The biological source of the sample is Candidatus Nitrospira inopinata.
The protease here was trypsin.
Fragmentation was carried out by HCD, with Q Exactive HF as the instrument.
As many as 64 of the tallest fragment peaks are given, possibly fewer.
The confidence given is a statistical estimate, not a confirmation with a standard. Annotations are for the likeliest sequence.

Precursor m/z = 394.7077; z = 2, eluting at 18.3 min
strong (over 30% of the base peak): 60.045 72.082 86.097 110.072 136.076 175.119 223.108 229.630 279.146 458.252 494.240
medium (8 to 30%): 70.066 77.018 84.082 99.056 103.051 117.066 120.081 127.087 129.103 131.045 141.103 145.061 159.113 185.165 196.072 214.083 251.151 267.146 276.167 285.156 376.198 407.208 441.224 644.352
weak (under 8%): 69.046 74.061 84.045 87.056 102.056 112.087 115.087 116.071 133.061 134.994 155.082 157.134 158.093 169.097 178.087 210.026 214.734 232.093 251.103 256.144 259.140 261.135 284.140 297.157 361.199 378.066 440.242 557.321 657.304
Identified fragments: 60.045 [immonium S], 70.066 [immonium P], 72.082 [immonium V], 112.087 [immonium R-NH3], 117.066 [a2], 145.061 [b2], 158.093 [y1-NH3], 175.119 [y1], 214.083 [b3-H2O], 232.093 [b3], 361.199 [y2], 440.242 [y3-H2O], 441.224 [y3-NH3], 458.252 [y3], 557.321 [y4], 644.352 [y5]
Sequences that fit:
1) GSSVPWR 0.98
Explained intensity: 36%
Bonds covered: 5 of 6